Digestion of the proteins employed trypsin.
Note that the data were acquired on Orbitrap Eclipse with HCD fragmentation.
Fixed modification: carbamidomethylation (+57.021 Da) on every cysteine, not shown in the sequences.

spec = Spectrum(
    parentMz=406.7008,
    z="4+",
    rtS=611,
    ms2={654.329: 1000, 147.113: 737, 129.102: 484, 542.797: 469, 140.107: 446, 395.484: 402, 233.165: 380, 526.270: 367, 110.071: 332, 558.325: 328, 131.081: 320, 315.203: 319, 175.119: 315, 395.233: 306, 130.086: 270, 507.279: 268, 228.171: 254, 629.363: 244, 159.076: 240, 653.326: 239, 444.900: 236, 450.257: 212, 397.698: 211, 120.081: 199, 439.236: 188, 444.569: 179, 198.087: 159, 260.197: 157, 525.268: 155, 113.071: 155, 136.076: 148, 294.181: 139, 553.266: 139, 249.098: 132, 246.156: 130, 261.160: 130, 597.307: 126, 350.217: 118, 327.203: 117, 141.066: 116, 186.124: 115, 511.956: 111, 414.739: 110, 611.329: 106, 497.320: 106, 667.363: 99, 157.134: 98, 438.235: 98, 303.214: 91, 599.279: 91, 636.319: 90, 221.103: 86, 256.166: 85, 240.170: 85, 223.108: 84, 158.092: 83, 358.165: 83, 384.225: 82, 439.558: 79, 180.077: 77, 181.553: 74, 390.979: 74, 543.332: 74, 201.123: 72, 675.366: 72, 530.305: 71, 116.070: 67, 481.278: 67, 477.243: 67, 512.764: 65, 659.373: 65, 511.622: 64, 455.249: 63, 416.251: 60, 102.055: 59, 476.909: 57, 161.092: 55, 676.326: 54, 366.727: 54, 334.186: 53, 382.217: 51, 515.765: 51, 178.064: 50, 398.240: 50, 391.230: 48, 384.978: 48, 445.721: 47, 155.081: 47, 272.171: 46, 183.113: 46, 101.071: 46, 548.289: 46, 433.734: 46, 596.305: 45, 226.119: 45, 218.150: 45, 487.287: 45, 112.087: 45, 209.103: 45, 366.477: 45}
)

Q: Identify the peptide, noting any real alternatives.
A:
1. NCQHANAERPTVAR: confident

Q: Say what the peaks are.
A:
y1 175.119
y2 246.156
y5 543.332
y6++ 350.217
y7++ 414.739
y8++ 450.257
y9++ 507.279
y10++ 542.797
y11++ 611.329
y1-NH3 158.092
Imm-Q 101.071
Imm-E 102.055
Imm-H 110.071
Imm-R-NH3 112.087

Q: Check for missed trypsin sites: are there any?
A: The peptide contains none.